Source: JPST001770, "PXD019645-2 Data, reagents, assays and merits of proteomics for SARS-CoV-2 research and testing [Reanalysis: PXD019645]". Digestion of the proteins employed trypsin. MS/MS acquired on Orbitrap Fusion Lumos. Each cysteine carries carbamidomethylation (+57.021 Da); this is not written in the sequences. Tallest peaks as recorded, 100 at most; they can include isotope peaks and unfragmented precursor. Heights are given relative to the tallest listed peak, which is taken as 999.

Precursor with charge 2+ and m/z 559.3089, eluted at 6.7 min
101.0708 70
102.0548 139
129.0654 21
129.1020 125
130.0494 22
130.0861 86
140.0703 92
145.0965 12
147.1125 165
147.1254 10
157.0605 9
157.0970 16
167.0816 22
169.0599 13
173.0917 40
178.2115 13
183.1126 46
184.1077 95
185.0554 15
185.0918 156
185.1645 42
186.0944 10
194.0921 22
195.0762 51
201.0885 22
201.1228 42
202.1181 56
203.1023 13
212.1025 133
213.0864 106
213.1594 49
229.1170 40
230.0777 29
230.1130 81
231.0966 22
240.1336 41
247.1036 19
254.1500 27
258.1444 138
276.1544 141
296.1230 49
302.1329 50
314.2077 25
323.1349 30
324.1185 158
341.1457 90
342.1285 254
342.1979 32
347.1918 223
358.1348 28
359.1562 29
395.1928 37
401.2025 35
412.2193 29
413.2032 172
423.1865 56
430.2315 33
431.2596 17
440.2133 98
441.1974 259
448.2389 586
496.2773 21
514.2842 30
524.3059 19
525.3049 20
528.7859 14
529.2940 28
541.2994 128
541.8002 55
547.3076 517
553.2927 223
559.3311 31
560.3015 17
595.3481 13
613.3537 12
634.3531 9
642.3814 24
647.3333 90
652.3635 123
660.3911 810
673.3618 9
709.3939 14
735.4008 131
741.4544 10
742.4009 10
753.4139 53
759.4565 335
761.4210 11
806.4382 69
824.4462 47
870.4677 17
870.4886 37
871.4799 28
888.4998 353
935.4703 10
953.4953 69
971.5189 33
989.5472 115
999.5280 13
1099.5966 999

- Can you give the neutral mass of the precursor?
  By the relation M = (m/z − 1.00728) × 2, M is 1116.603 Da.

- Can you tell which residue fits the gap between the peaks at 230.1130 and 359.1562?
  Difference 129.0432, in line with glutamate (E) (residue mass 129.0426).

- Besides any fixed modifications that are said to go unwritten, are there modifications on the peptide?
  None.

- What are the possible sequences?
  QTEVLVTAEK (99%)

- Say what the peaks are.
  101.0708 a1+ | 102.0548 imm. E | 129.1020 y1-H2O+ | 130.0861 y1-NH3+ | 145.0965 internal TA-CO | 147.1125 y1+ | 173.0917 internal TA | 183.1126 internal VT-H2O | 185.1645 internal VL-CO | 201.0885 internal AE | 201.1228 internal VT | 202.1181 a2+ | 203.1023 internal TE-CO | 212.1025 b2-H2O+ | 213.0864 b2-NH3+ | 213.1594 internal VL | 229.1170 internal EV | 230.1130 b2+ | 231.0966 internal TE | 258.1444 y2-H2O+ | 276.1544 y2+ | 302.1329 internal TAE | 314.2077 internal LVT | 341.1457 b3-H2O+ | 342.1285 b3-NH3+ | 347.1918 y3+ | 359.1562 b3+ | 401.2025 internal VTAE | 430.2315 y4-H2O+ | 440.2133 b4-H2O+ | 441.1974 b4-NH3+ | 448.2389 y4+ | 529.2940 y5-H2O+ | 547.3076 y5+ | 553.2927 b5-H2O+ | 642.3814 y6-H2O+ | 652.3635 b6-H2O+ | 660.3911 y6+ | 741.4544 y7-H2O+ | 753.4139 b7-H2O+ | 759.4565 y7+ | 824.4462 b8-H2O+ | 870.4886 y8-H2O+ | 871.4799 y8-NH3+ | 888.4998 y8+ | 953.4953 b9-H2O+ | 989.5472 y9+